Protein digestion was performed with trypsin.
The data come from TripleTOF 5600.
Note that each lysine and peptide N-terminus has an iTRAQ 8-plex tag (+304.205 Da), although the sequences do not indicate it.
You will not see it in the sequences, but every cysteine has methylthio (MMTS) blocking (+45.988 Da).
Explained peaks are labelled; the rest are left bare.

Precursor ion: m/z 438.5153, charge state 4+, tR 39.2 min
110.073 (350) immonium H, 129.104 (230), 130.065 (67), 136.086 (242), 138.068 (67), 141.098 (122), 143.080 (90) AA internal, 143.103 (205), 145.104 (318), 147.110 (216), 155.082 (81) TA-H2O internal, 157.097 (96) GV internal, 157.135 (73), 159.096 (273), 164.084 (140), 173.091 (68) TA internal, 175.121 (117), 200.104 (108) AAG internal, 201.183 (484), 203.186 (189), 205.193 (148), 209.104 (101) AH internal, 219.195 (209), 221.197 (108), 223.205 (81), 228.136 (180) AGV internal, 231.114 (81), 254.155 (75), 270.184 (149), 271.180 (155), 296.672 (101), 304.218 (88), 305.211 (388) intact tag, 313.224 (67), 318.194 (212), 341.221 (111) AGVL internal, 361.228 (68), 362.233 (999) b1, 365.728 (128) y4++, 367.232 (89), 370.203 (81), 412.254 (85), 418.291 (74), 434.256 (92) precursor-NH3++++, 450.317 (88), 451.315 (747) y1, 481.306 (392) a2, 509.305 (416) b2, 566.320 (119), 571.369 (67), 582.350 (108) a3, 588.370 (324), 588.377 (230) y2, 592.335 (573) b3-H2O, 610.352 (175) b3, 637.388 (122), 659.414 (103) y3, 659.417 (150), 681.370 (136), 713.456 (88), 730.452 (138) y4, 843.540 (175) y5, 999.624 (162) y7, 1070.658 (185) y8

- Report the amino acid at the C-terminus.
  K (lysine).

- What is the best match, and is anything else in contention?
  GFTAAGVLAAHK - 0.99

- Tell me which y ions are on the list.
  y1, y2, y3, y4, y5, y7 and y8.

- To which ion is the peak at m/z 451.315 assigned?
  The peak at m/z 451.315 is the ion y1, which here means the last residue (K), charge 1+.

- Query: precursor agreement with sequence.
  We calculate m/z 438.5161, so the error is -1.7 ppm.